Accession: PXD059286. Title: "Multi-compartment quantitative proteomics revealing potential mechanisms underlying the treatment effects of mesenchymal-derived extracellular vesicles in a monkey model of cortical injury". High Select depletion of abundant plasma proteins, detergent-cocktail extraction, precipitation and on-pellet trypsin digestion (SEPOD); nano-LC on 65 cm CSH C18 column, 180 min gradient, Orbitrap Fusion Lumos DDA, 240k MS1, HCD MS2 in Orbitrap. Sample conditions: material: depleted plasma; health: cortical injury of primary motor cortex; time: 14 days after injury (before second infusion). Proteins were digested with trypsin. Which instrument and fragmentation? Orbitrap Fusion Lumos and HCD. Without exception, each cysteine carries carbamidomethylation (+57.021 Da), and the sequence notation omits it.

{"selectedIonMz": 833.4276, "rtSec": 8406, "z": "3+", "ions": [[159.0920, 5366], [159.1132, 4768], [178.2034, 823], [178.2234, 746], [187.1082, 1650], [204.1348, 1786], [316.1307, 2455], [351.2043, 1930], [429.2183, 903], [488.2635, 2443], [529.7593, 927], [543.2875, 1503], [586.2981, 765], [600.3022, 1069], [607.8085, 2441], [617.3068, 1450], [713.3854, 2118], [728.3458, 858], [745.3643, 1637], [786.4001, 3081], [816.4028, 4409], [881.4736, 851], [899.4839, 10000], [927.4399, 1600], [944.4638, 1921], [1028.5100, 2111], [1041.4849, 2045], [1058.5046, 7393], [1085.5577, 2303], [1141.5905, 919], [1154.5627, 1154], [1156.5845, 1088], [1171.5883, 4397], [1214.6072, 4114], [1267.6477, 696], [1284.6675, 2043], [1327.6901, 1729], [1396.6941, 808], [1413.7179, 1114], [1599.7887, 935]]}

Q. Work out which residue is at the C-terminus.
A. K, that is, lysine.

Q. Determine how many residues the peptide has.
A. Residue count: 22.

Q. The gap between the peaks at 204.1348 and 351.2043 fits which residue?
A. Subtraction gives 147.0695, which matches the residue mass of phenylalanine (F) (147.0684).

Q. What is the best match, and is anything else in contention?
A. SVGGKEDLIWELLNQAQEHFGK
Posterior probability: 0.99

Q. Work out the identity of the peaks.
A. 159.09 imm(W) | 159.11 a(2) | 187.11 b(2) | 204.13 y(2) | 316.13 internal WE | 351.20 y(3) | 488.26 y(4) | 529.76 y(9)^2+ | 543.29 b(10)^2+ | 586.30 y(10)^2+ | 607.81 b(11)^2+ | 617.31 y(5) | 728.35 y(6)-NH3 | 745.36 y(6) | 786.40 b(8) | 816.40 y(7) | 881.47 b(9)-H2O | 899.48 b(9) | 927.44 y(8)-NH3 | 944.46 y(8) | 1041.48 y(9)-NH3 | 1058.50 y(9) | 1085.56 b(10) | 1154.56 y(10)-NH3 | 1156.58 y(20)^2+ | 1171.59 y(10) | 1214.61 b(11) | 1267.65 y(11)-NH3 | 1284.67 y(11) | 1327.69 b(12) | 1396.69 y(12)-NH3 | 1413.72 y(12) | 1599.79 y(13)

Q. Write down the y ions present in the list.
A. y2, y3, y4, y5, y6, y7, y8, y9, y10, y11, y12, y13 and y20.